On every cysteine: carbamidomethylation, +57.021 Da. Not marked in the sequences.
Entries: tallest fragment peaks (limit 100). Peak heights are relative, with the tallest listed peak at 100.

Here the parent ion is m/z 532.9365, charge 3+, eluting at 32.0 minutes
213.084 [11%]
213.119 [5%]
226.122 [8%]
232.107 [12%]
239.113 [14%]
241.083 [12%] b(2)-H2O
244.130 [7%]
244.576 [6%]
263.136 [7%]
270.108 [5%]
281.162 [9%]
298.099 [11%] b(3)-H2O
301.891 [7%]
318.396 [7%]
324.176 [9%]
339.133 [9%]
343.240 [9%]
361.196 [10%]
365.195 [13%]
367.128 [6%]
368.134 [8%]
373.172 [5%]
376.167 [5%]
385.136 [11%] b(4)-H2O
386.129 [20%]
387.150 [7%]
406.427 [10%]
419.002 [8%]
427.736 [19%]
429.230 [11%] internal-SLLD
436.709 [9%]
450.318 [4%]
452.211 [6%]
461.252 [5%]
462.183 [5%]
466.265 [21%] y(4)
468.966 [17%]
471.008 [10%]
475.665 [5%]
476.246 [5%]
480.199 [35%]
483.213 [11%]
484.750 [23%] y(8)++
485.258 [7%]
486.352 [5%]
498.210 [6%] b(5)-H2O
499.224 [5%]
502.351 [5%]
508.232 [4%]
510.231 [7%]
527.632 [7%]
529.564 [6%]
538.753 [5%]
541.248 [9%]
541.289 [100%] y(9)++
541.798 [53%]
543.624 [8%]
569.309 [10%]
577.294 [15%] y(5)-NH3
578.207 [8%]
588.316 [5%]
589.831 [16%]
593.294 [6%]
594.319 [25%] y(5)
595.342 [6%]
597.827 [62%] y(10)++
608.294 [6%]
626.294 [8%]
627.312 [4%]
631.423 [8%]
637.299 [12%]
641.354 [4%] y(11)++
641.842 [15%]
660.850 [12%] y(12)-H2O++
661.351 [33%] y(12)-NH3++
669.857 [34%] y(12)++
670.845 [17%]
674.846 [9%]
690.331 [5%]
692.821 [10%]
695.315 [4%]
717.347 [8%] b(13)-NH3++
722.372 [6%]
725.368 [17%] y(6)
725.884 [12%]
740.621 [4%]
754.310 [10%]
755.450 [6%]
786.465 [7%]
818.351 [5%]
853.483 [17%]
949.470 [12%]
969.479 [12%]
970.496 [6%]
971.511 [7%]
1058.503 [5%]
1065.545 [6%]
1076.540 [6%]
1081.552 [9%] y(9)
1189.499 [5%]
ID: EEGSLLDKMQGYVK
Assignment confidence: firm
Runners-up: none close
Modifications: none | Calculated mass: 1595.7865 Da | Error: +0.7 ppm | Share of listed intensity explained: 36% | Cleavages seen: 8 of 13 | Cleavage: one end was not made by the enzyme | Order not fixed by the main ion series: D7-K8, G11-K14

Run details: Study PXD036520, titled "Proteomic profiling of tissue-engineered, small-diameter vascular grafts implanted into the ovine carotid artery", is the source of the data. Taxon: Ovis aries. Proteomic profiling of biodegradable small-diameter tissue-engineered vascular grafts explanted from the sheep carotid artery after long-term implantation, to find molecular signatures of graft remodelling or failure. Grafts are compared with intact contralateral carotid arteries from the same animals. The digestion used trypsin. Acquired on timsTOF Pro.